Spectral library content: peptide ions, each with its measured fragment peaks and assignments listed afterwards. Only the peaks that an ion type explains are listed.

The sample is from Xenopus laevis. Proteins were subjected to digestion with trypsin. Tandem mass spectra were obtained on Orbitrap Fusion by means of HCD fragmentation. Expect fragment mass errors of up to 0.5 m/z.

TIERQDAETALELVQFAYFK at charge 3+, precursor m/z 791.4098
1136.40;100 y19++
1115.40;77 b10
187.04;70 a2
1116.50;64 b10 isotope
1015.44;61 y8
294.16;59 y2
902.31;59 y7
457.21;52 y3
1144.52;51 y9
803.36;51 y6
522.77;43 b9++
558.03;41 b10++
1016.44;39 y8 isotope
147.09;38 y1
943.22;37 b8
814.33;33 b7
1044.48;29 b9
1357.43;29 b12
463.27;26 b8-H2O++
Certainty: high, 99%